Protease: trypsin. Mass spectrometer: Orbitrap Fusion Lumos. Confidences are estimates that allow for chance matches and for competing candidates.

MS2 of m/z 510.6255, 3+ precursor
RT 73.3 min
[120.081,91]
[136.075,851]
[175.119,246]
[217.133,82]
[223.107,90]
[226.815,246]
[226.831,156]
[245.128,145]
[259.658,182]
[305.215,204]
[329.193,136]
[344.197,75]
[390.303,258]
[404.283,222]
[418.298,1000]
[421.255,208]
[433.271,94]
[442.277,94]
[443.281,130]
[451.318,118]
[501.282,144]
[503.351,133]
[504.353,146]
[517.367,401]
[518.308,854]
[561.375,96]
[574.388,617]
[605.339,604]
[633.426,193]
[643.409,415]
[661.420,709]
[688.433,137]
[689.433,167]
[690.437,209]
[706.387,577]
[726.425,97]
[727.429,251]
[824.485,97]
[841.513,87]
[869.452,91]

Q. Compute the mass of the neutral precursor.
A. 1528.855 Da, found by subtracting 1.00728 from the m/z and multiplying the difference by 3.

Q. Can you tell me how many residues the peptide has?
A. Residue count: 11.

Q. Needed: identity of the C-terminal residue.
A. R, that is, arginine.

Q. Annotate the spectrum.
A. y1+ at 175.12, y3+ at 421.26, y4+ at 518.31, y4++ at 259.66, y5+ at 605.34, y6+ at 706.39, y7+ at 869.45, b1+ at 418.30, b2+ at 517.37, b3+ at 574.39, b4+ at 661.42, b5+ at 824.49, y4-NH3+ at 501.28, b4-H2O+ at 643.41, a1+ at 390.30, a4+ at 633.43, PF-CO internal at 217.13, PF internal at 245.13, PFV internal at 344.20, imm(F) at 120.08, imm(Y) at 136.08, whole tag at 305.22

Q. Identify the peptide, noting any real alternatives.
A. (+304.21)-LVGSYTSPFVR
Confidence in the match: secure, 99%
Probable co-eluting peptide: (+304.21)-VVGQLGQVLGPR, charge 3, m/z 509.65; its peaks: y3+ at 329.19, y4+ at 442.28, b2+ at 503.35, b4+ at 688.43, y7+ at 726.43